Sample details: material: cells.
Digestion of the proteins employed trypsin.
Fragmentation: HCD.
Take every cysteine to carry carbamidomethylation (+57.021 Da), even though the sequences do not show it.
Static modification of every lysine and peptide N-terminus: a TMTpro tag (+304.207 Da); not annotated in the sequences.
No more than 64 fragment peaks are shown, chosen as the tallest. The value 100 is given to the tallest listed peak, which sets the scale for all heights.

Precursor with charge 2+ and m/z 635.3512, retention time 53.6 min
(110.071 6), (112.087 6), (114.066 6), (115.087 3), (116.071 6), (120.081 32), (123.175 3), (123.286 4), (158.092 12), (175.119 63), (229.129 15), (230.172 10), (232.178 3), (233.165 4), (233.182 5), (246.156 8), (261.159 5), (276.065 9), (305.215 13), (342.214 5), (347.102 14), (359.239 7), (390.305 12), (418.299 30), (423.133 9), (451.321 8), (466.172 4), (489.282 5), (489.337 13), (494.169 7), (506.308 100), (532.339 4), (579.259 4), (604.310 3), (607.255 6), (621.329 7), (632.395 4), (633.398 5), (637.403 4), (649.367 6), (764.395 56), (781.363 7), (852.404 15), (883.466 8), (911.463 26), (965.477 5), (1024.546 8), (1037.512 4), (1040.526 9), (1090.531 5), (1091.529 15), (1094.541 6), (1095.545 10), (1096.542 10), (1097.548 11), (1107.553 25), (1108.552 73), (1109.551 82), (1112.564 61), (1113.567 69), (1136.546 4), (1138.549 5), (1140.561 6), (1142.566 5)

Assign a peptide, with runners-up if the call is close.
LACDFLAR
How sure: near certain, 99%

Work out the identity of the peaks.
[(175.119, "y1 +R"), (246.156, "y2 +A"), (359.239, "y3 +L"), (506.308, "y4 +F"), (621.329, "y5 +D"), (781.363, "y6 +C"), (852.404, "y7 +A"), (418.299, "b1 +L"), (489.337, "b2 +A"), (649.367, "b3 +C"), (764.395, "b4 +D"), (911.463, "b5 +F"), (1024.546, "b6 +L"), (158.092, "y1-NH3"), (229.129, "y2-NH3"), (342.214, "y3-NH3"), (489.282, "y4-NH3"), (604.310, "y5-NH3"), (390.305, "a1"), (883.466, "a5"), (233.165, "int(FL-CO)"), (261.159, "int(FL)"), (276.065, "int(CD)"), (347.102, "int(ACD)"), (423.133, "int(CDF)"), (494.169, "int(ACDF)"), (112.087, "R-NH3 immonium"), (120.081, "F immonium"), (305.215, "whole tag")]

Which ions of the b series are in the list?
b1, b2, b3, b4, b5 and b6.

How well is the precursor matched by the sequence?
Theory gives m/z 635.3509; the error is then +0.5 ppm.

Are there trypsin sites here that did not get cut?
None.

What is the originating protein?
pre-rRNA 2'-O-ribose RNA methyltransferase FTSJ3 (FTSJ3, Q8IY81), residues 143 to 150.